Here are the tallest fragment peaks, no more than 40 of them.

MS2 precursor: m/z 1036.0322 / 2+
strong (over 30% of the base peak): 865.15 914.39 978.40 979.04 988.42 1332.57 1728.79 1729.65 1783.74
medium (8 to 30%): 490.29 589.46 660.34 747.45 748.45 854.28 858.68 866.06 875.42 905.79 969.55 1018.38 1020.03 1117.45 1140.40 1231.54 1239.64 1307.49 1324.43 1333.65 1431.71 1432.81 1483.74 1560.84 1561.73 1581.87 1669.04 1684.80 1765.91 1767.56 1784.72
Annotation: y16 1728.79, y18^2+ 978.40, y16^2+ 865.15, y16 M+1 1729.65, y12 1332.57, b17 1783.74, y17^2+ 914.39, y9 988.42, y7 747.45, b17 M+1 1784.72, y13 1431.71, y11 1231.54, y8 875.42, y12 M+1 1333.65, b12 1324.43, y18-H2O^2+ 969.55, y10 1117.45, y5 589.46, y13 M+1 1432.81, y4 490.29, b15 1581.87, b17-H2O 1765.91, y6 660.34, y14 1560.84, b12-NH3 1307.49, y7 M+1 748.45, y14 M+1 1561.73
Peptide candidates:
  DKVPAEVTNEIQSAVSDLR | almost certain
Modifications: none
Molecular formula: C87H147N25O33
Monoisotopic mass: 2070.0593 Da
Precursor mass error: -4.6 ppm
Explained intensity: 76%
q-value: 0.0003
Organism: Oryza sativa

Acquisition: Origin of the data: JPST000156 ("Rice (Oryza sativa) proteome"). The specimen is from Oryza sativa. Sample conditions: material: undifferentiated cultured cells; extract: tryptic digest; fraction: IEF fraction 1. The sample was digested using trypsin. Acquisition instrument: LTQ Orbitrap. Expect fragment mass errors of up to 0.5 m/z.